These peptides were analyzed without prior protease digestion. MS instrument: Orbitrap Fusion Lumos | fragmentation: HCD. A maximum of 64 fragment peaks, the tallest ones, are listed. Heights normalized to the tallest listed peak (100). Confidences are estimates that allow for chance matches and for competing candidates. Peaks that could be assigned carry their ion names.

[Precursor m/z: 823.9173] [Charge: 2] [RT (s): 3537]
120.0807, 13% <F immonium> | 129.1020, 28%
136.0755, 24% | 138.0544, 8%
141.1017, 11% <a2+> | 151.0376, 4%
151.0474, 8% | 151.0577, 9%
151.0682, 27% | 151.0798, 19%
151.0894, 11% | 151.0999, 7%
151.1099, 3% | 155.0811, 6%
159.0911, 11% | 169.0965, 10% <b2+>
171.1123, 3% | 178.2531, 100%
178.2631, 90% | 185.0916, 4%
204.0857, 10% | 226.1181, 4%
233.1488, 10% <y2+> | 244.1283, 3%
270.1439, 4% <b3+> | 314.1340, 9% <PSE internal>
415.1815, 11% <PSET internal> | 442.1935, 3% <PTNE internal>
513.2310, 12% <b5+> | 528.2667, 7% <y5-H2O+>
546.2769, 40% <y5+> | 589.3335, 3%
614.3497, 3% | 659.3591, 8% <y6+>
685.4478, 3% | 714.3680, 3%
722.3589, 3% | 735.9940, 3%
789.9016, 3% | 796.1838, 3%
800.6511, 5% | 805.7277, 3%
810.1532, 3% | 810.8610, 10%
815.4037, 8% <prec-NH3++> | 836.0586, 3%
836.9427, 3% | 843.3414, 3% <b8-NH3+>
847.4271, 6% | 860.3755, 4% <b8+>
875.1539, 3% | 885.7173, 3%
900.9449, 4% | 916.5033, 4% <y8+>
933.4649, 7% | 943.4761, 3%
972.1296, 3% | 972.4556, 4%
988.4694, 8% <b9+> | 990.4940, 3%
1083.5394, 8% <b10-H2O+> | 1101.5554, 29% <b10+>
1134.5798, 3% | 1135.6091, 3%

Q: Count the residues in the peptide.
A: A total of 15 residues.

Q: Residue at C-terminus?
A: Leucine or isoleucine, L/I.

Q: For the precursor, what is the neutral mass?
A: 1645.820 Da, the result of (m/z minus 1.00728) times 2.

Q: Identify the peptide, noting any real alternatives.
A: APTNEAFEKIPSETL
Estimated confidence: 0.99

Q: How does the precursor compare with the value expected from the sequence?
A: Using the theoretical m/z of 823.9172, one obtains an error of +0.1 ppm.

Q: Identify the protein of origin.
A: Transforming growth factor-beta-induced protein ig-h3 (TGFBI, Q15582), residues 279 to 293.

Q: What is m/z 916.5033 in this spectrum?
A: What appears at m/z 916.5033 is y8+, namely the last 8 residues (EKIPSETL), charge 1+.

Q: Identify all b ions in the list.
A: b2, b3, b5, b8, b9 and b10.